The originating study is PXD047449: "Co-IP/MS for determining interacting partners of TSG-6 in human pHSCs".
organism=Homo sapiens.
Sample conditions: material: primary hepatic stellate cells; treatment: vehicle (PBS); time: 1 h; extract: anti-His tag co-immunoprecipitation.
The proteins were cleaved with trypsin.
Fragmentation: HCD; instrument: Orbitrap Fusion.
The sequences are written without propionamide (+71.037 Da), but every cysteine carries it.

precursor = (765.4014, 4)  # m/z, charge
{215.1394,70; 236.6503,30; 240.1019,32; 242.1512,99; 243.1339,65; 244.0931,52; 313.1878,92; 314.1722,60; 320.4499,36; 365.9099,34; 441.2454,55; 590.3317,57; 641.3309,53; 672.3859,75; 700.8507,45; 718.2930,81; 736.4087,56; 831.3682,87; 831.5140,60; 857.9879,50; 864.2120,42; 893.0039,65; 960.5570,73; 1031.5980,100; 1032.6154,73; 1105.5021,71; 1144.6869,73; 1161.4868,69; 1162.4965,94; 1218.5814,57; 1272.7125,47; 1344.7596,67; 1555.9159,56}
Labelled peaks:
  590.3317 y5
  831.5140 y7 +LK
  960.5570 y8 +E
  1031.5980 y9 +A
  1144.6869 y10 +I
  1272.7125 y11 +Q
  672.3859 y12(2+) +A
  736.4087 y13(2+) +Q
  893.0039 y16(2+) +AEL
  243.1339 b2 +LE
  718.2930 b7
  831.3682 b8 +L
  1161.4868 b11 +SDQ
  215.1394 a2
  242.1512 int QI
  244.0931 int DQ
  313.1878 int QIA
  314.1722 int IAE
  441.2454 int LQAQ
  1162.4965 b11+i
Potential peptides:
1. LEGDSTDLSDQIAELQAQIAELKMQLAK (confidence 90%)
Formula: C130H220N34O48S
Theoretical neutral mass: 3057.5540 Da
Share of listed intensity explained: 69%
Bonds covered: 13 of 27
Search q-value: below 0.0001
Protein match: Myosin-9 (MYH9, P35579)
Position in protein: 1053-1080
Observed mass: 3057.576 Da
Stretches of unproven order: L1-E2, G3-D7, S9-Q11, A13-L15, L22-K23, M24-K28